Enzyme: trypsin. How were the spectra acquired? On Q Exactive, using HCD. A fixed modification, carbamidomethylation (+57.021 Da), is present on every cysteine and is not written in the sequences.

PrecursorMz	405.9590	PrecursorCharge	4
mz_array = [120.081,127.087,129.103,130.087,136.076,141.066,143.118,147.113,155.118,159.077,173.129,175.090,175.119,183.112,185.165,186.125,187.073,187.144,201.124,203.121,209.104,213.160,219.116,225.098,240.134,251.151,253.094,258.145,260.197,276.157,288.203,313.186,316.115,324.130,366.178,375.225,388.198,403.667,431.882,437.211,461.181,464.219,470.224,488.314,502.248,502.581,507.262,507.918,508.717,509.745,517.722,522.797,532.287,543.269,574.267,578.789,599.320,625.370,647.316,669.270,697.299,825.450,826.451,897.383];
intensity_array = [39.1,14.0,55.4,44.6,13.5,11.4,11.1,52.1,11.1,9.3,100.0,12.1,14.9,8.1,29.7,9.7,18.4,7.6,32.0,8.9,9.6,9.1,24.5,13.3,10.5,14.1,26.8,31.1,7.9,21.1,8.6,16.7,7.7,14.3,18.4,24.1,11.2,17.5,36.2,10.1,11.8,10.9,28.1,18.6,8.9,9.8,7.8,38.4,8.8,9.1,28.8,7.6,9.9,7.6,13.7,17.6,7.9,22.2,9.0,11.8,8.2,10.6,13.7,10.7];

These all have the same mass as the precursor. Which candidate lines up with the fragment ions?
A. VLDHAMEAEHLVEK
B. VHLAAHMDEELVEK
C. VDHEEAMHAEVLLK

A.

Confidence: confident, 99%
Peak assignments:
  129.103 y1-H2O
  147.113 y1
  130.087 y1-NH3
  507.918 y13^3
  431.882 y11^3
  258.145 y2-H2O
  185.165 a2
  470.224 y12^3
  375.225 y3
  625.370 y5
  276.157 y2
  488.314 y4
  366.178 internal LDH
  578.789 y10^2
  313.186 y5^2
  324.130 internal DHA
  825.450 y7
  213.160 b2
  647.316 y11^2
  543.269 y9^2